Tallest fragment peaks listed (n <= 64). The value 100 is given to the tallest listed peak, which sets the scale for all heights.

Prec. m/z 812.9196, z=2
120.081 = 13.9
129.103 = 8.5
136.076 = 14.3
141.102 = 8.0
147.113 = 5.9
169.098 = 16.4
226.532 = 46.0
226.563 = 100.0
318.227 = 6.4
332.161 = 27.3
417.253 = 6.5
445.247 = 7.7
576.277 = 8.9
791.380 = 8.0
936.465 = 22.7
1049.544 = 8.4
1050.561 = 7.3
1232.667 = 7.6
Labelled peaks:
129.103,y1-H2O
136.076,imm(Y)
141.102,a2
147.113,y1
169.098,b2
332.161,b3
417.253,a4
445.247,b4
576.277,b5
936.465,y8
1049.544,y9
Sequence: PAYLMLPTDLAYEK (high)
Mods: none
Monoisotopic mass: 1623.8218 Da
Precursor error: +1.7 ppm
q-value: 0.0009
Protein match: Pyruvate decarboxylase (FOMPIDRAFT_1025354, S8DTF3)
Order not shown by the fragments: P1-A2, P7-E13

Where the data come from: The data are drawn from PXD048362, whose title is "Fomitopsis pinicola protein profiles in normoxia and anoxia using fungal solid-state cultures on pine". Sample: Fomitopsis pinicola. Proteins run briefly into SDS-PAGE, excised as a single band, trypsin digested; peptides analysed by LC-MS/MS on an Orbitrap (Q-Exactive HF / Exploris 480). The peptides come from proteins digested with trypsin. The instrument was Orbitrap Exploris 480.